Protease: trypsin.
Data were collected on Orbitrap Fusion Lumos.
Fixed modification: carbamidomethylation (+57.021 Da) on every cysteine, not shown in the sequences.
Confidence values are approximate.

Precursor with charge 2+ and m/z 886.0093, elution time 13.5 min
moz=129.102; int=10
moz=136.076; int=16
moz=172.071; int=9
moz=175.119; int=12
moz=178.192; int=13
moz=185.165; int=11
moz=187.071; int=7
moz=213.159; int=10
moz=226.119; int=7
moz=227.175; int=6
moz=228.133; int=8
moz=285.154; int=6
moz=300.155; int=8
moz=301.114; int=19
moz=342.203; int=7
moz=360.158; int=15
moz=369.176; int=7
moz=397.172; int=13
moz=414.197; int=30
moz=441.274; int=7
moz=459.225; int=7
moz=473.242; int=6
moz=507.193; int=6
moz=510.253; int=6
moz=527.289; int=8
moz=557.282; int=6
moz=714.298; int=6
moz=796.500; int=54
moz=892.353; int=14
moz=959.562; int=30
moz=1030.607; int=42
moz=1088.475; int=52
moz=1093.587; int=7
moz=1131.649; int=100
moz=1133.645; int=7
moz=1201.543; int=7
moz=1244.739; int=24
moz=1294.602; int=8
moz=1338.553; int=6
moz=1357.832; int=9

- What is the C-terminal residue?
  Arginine, written R.

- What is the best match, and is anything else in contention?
  INGELITAYPQVVVVR - 0.99

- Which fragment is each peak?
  {"Y immonium": 136.076, "internal NG": 172.071, "y1": 175.119, "internal GE": 187.071, "internal PQ": 226.119, "internal LI": 227.175, "b2": 228.133, "b3": 285.154, "internal GEL": 300.155, "internal NGE": 301.114, "b4-NH3": 397.172, "b4": 414.197, "b5-NH3": 510.253, "b5": 527.289, "y7": 796.500, "y8": 959.562, "y9": 1030.607, "y10": 1131.649, "y11": 1244.739, "y12": 1357.832}

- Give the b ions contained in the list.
  b2, b3, b4 and b5.

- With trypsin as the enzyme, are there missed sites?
  None present.

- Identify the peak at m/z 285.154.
  The annotation at m/z 285.154 is b3, which stands for the first 3 residues (ING), charge 1+.

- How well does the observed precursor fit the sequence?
  m/z calculated: 886.0093. Resulting error: 0.0 ppm.